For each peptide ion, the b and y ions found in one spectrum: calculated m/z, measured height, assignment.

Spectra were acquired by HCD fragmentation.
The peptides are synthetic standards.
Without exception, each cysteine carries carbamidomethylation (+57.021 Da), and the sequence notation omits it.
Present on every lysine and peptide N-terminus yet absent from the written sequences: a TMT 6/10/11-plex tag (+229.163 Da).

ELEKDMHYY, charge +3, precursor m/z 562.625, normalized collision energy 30
(182.081, 0.040) [y1], (345.145, 0.200) [y2], (359.213, 0.030) [b1], (472.297, 0.020) [b2], (479.802, 0.030) [b4(2+)], (482.203, 0.040) [y3], (537.316, 1.000) [b5(2+)], (601.339, 0.020) [b3], (602.836, 1.000) [b6(2+)], (613.244, 0.040) [y4],
(671.365, 0.430) [b7(2+)]

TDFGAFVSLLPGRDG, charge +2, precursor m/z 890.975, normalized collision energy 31
(331.218, 0.220) [b1], (404.189, 0.030) [y4], (446.245, 1.000) [b2], (501.242, 0.710) [y5], (593.313, 0.180) [b3], (614.326, 0.160) [y6], (650.335, 0.090) [b4], (721.372, 0.260) [b5], (727.410, 0.070) [y7], (795.946, 0.230) [b13(2+)],
(814.442, 0.250) [y8], (853.459, 0.580) [b14(2+)], (868.440, 0.290) [b6], (913.510, 0.130) [y9], (967.509, 0.230) [b7], (1054.541, 0.160) [b8], (1060.579, 0.120) [y10], (1131.616, 0.050) [y11], (1167.625, 0.200) [b9], (1188.637, 0.200) [y12],
(1280.709, 0.370) [b10], (1335.706, 0.470) [y13], (1450.733, 0.140) [y14]

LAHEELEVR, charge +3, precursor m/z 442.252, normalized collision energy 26
(175.119, 0.150) [y1], (258.661, 0.050) [y4(2+)], (274.187, 0.700) [y2], (276.179, 1.000) [b3(2+)], (340.700, 0.850) [b4(2+)], (343.254, 0.080) [b1], (387.703, 0.030) [y6(2+)], (403.230, 0.290) [y3], (405.221, 0.910) [b5(2+)], (414.291, 0.910) [b2],
(456.233, 0.070) [y7(2+)], (461.763, 0.320) [b6(2+)], (491.751, 0.030) [y8(2+)], (516.314, 0.580) [y4], (526.285, 0.520) [b7(2+)], (551.350, 0.500) [b3], (575.819, 0.030) [b8(2+)], (645.357, 0.740) [y5], (680.393, 0.030) [b4], (774.399, 0.740) [y6],
(809.435, 0.020) [b5]

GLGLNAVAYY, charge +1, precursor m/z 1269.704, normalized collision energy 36
(287.192, 0.170) [b1], (345.145, 0.010) [y2], (400.276, 0.180) [b2], (457.297, 0.400) [b3], (570.381, 0.270) [b4], (684.424, 1.000) [b5], (755.461, 0.720) [b6], (854.530, 0.300) [b7], (925.567, 0.130) [b8], (1088.630, 0.010) [b9]

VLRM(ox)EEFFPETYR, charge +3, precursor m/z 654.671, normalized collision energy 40
(175.119, 0.730) [y1], (299.716, 0.240) [b3(2+)], (329.239, 0.280) [b1], (333.166, 0.180) [y5(2+)], (338.182, 0.100) [y2], (406.701, 0.010) [y6(2+)], (439.230, 0.390) [y3], (442.323, 0.210) [b2], (502.276, 0.040) [b6(2+)], (568.273, 0.160) [y4],
(575.810, 0.070) [b7(2+)], (649.344, 0.090) [b8(2+)], (665.325, 1.000) [y5], (762.392, 0.050) [b10(2+)], (812.394, 0.310) [y6], (959.462, 0.330) [y7], (1003.544, 0.020) [b6], (1088.505, 0.170) [y8], (1217.547, 0.130) [y9]

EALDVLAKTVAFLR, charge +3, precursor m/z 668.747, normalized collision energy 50
(175.119, 0.510) [y1], (288.203, 0.060) [y2], (359.213, 0.430) [b1], (430.250, 0.320) [b2], (435.271, 0.050) [y3], (506.309, 0.060) [y4], (543.334, 0.140) [b3], (605.377, 0.060) [y5], (649.908, 0.070) [b8(2+)], (658.361, 1.000) [b4],
(706.425, 0.060) [y6], (749.966, 0.010) [b10(2+)], (757.429, 0.290) [b5], (870.513, 0.130) [b6], (941.551, 0.070) [b7], (1063.682, 0.010) [y7], (1134.720, 0.020) [y8], (1247.804, 0.010) [y9]

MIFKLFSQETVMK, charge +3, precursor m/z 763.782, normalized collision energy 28
(361.211, 0.191) [b1], (376.276, 0.427) [y1], (474.295, 0.132) [b2], (507.316, 0.500) [y2], (546.356, 0.235) [b5(2+)], (606.385, 0.221) [y3], (619.890, 0.662) [b6(2+)], (663.406, 0.338) [b7(2+)], (707.432, 0.397) [y4], (791.957, 1.000) [b9(2+)],
(836.475, 0.162) [y5], (842.481, 0.412) [b10(2+)], (892.015, 0.397) [b11(2+)], (908.526, 0.250) [y11(2+)], (964.534, 0.162) [y6], (965.068, 0.221) [y12(2+)], (1051.566, 0.206) [y7], (1198.634, 0.132) [y8]

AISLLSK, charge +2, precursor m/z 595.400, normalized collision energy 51
(301.207, 1.000) [b1], (376.276, 0.180) [y1], (414.291, 0.410) [b2], (445.300, 0.010) [y6(2+)], (463.308, 0.230) [y2], (501.323, 0.690) [b3], (576.392, 0.090) [y3], (614.407, 0.140) [b4], (689.476, 0.040) [y4], (727.492, 0.040) [b5],
(776.508, 0.050) [y5], (889.592, 0.010) [y6]